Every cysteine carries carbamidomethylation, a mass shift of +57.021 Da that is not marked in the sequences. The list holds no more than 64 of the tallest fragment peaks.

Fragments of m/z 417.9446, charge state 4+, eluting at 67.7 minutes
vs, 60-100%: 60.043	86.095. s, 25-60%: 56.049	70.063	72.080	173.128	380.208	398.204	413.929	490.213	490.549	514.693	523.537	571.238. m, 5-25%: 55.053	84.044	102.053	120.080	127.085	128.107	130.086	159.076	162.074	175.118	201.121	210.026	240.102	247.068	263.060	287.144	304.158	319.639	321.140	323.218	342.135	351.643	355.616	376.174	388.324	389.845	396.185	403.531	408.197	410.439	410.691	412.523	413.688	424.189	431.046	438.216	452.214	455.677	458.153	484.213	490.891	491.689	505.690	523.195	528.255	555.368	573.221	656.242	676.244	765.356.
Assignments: no ion series assigned
Best candidate: unknown
Measured neutral mass: 1667.749 Da

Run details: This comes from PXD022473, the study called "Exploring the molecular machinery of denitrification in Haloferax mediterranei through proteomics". Species: Haloferax mediterranei ATCC 33500. Sample details: strain: R-4 (ATCC 33500); material: membrane fraction (detergent micelles); genotype: wild type; treatment: anaerobic with 50 mM nitrate (denitrifying); time: 6 days anaerobic incubation; medium: 20% salt water with 0.5% yeast extract; extract: Triton X-100 solubilised membrane proteins; method: reversed-phase peptide LC, positive ESI QTOF, Auto MS/MS. enzyme=trypsin. The data were collected using CID fragmentation.